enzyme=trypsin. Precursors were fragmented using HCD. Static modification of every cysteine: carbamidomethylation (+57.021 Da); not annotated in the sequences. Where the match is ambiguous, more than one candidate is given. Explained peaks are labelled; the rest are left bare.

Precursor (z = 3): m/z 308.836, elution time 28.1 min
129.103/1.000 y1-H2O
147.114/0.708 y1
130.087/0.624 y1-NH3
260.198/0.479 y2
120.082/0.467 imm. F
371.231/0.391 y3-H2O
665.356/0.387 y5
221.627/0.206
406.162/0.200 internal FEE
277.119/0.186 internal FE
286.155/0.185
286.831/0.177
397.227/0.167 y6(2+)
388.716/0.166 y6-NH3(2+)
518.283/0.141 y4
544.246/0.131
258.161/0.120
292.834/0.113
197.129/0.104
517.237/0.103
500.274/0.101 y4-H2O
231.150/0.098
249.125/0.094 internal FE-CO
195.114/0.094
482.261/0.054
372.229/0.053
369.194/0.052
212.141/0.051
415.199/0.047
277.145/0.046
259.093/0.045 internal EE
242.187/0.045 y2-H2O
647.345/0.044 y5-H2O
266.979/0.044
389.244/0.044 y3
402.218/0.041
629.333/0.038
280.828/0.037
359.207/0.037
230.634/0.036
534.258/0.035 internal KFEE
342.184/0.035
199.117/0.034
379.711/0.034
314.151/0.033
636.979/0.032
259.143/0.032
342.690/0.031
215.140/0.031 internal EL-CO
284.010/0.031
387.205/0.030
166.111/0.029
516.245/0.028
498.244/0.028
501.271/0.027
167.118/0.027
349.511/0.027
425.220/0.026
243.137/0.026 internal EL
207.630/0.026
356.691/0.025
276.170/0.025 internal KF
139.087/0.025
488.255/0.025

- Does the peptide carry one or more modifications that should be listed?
  Modifications to report: none.

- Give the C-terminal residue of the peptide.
  Lysine, K.

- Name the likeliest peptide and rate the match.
  MKFEELK
Match confidence: secure
Alternative assignments: none

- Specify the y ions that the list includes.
  y1, y2, y3, y4, y5 and y6.

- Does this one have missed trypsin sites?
  Uncut after K2; total 1.

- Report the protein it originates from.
  Ubiquitin domain-containing protein 2 (UBTD2, Q8WUN7), residues 205 to 211.

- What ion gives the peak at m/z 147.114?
  m/z 147.114 is labelled y1, which refers to the last residue (K), charge 1+.